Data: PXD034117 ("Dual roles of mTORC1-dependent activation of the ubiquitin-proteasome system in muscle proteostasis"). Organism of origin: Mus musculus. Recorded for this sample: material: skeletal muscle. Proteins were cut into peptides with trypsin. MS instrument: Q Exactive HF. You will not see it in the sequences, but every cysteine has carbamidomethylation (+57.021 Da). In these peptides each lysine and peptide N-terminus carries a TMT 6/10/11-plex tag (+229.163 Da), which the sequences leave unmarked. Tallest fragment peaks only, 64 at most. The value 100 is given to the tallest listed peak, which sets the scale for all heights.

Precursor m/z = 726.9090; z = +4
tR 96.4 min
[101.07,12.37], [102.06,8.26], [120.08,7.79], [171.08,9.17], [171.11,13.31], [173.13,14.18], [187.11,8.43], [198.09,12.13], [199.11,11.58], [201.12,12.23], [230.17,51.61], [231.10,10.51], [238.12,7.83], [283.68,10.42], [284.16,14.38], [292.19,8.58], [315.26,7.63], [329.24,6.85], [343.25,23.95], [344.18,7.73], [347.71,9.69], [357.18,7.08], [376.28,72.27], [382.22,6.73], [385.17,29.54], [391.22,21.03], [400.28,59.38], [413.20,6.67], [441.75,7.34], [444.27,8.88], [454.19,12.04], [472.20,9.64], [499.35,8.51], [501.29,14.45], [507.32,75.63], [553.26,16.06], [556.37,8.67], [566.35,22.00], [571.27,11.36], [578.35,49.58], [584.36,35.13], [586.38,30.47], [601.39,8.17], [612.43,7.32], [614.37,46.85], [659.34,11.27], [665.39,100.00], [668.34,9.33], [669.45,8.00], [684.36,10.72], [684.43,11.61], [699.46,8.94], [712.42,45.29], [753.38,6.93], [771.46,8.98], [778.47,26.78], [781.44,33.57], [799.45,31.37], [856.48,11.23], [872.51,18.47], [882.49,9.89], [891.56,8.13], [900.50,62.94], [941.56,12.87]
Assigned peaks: 376.28 = y(1), 507.32 = y(2), 578.35 = y(3), 665.39 = y(4), 778.47 = y(5), 891.56 = y(6), 343.25 = b(1), 400.28 = b(2), 584.36 = b(4), 712.42 = b(5), 799.45 = b(6), 900.50 = b(7), 566.35 = b(4)-H2O, 781.44 = b(6)-H2O, 882.49 = b(7)-H2O, 315.26 = a(1), 556.37 = a(4), 684.43 = a(5), 771.46 = a(6), 872.51 = a(7), 171.11 = internal-TP-CO, 173.13 = internal-IS-CO, 187.11 = internal-SV, 199.11 = internal-TP, 201.12 = internal-IS, 231.10 = internal-TE, 344.18 = internal-ITE, 357.18 = internal-TPTG, 385.17 = internal-PTGE, 472.20 = internal-PTGES, 571.27 = internal-PTGESV, 101.07 = imm(Q), 102.06 = imm(E), 230.17 = intact tag
Match: LGPSQSTPTGESVISITELISAMK
Estimated probability: 99%
PTMs: only the fixed ones
Formula: C121[13C]8H220N28[15N]2O42S
Monoisotopic mass: 2903.5931 Da
Bonds covered: 12 of 23
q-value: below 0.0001
Species: Mus musculus
Measured neutral mass: 2903.607 Da
Order not fixed by the main ion series: P3-S4, P8-E18